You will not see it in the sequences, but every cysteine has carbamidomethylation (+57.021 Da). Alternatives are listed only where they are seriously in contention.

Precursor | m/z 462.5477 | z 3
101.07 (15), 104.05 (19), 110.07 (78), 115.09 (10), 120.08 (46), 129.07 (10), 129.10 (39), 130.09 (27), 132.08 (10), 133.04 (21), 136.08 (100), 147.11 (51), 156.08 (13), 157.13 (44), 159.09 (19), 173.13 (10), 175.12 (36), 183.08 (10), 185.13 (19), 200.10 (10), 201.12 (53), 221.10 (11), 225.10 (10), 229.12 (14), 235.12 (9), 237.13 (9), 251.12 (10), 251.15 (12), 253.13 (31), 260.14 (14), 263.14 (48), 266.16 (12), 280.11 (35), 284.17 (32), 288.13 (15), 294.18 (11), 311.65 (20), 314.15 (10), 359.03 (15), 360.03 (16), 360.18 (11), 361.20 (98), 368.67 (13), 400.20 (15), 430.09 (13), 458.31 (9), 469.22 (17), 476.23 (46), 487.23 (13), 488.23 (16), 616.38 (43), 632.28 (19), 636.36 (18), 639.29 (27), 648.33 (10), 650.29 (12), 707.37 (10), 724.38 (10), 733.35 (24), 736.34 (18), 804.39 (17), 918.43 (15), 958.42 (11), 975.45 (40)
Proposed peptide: YVHSYPYDWR
Probability correct: 99%
Mods: none
Backbone bonds with an ion: 8 of 9
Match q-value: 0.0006
Species: Gallus gallus
Order not shown by the fragments: Y1-V2
Peak assignments:
175.12	y1
361.20	y2
476.23	y3
639.29	y4
736.34	y5
368.67	y5++
263.14	b2
400.20	b3
487.23	b4
650.29	b5
469.22	b4-H2O
632.28	b5-H2O
110.07	immonium H
136.08	immonium Y
159.09	immonium W

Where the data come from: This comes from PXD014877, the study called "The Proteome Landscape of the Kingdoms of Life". The sample: organism: Gallus gallus; fraction: high-pH fraction 7. Digestion enzyme: trypsin. The fragmentation method was HCD, and the measurements were made on Q Exactive.